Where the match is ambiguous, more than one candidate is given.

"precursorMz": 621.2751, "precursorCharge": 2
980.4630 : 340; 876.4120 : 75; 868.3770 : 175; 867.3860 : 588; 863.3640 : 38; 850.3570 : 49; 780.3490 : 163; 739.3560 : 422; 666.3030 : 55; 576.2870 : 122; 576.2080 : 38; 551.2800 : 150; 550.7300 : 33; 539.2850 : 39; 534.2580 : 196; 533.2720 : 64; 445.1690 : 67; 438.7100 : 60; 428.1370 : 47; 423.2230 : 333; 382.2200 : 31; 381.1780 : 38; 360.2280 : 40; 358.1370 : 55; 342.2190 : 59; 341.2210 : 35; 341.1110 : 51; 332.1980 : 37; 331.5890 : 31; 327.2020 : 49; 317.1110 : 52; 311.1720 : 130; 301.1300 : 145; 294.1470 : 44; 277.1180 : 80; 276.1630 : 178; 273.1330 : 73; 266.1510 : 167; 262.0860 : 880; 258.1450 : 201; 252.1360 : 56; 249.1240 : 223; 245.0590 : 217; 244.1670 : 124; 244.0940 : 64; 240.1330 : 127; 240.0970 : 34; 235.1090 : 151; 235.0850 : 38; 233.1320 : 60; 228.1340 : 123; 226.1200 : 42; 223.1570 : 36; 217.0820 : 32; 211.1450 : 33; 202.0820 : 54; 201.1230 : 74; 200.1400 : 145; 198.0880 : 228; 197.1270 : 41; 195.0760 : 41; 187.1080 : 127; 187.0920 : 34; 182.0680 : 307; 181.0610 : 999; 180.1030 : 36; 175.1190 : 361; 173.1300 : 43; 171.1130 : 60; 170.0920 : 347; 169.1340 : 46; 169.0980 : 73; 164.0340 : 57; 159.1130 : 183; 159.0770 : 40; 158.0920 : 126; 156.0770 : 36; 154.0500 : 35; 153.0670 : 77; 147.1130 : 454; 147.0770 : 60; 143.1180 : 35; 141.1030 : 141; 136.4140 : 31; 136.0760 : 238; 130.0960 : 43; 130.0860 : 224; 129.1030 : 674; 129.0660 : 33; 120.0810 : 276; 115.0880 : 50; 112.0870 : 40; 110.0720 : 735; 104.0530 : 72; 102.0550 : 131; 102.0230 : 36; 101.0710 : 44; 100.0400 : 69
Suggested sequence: NM[+15.9949]ISNDQFEK (0.99)
Modifications: oxidation on M2
Formula: C51H80N14O20S
Theoretical neutral mass: 1240.5394 Da
Matched intensity: 41%
Backbone bonds with an ion: 7 of 9
Source protein: 2-oxoglutarate reductase (NCU01439, Q7RWH3)
Protein's organism: Neurospora crassa
Order not fixed by the main ion series: N1-M2, F8-E9
Interpreted peaks:
- Q immonium, 101.07
- E immonium, 102.06
- M immonium, 104.05
- F immonium, 120.08
- y1-H2O, 129.10
- y1-NH3, 130.09
- y1, 147.11
- b2-CH4SO, 198.09
- b2-NH3, 245.06
- y2-H2O, 258.15
- b2, 262.09
- b3-CH4SO, 311.17
- SND internal, 317.11
- b3-NH3, 358.14
- y3, 423.22
- b4-NH3, 445.17
- y4-H2O, 533.27
- y4-NH3, 534.26
- y4, 551.28
- y5, 666.30
- y6, 780.35
- y7-NH3, 850.36
- y7, 867.39
- y8, 980.46

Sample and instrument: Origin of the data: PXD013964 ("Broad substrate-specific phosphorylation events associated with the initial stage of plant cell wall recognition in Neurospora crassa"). The sample material stems from Neurospora crassa. Sample conditions: strain: FGSC 2489; genotype: wild type; medium: Vogel's salts, pre-grown on 2% sucrose; treatment: D-galacturonic acid + L-rhamnose; dose: 1 mM each; time: 2 minute. The protein sample was treated with trypsin for digestion. MS/MS acquired on Q Exactive.